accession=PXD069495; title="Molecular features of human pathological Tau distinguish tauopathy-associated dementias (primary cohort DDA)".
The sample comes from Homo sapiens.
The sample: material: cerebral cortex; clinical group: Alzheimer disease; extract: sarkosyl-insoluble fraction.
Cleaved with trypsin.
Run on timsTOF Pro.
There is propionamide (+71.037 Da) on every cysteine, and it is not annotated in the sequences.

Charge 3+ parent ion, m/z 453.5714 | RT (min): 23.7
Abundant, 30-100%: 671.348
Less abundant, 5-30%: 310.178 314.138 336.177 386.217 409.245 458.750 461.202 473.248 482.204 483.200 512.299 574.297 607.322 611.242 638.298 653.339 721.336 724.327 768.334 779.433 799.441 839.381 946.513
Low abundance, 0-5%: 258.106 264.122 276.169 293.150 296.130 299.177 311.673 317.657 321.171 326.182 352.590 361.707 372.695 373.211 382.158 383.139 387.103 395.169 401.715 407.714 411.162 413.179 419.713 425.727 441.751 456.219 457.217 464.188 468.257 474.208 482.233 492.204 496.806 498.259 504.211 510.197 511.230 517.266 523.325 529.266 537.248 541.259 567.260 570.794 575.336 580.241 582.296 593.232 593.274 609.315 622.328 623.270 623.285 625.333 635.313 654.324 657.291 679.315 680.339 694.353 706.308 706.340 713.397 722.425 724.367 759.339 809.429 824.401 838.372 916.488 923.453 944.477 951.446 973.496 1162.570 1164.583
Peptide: VPSEFKPTSPNR - 0.99
Modified residues: none | Elemental formula: C60H95N17O19 | Monoisotopic mass: 1357.6990 Da | Precursor mass error: -4.9 ppm | Bond coverage: 6 of 11 | Measured neutral mass: 1357.692 Da | Stretches of unproven order: V1-E4, P10-R12
Fragment matches: y3 +PNR 386.22; y4 +S 473.25; y5 +T 574.30; y6 +P 671.35; y6 2+ 336.18; y7 +K 799.44; y8 +F 946.51; b9 973.50; y4-NH3 456.22; y6-H2O 653.34; y6-NH3 654.32; internal PSE 314.14; internal PSEF 461.20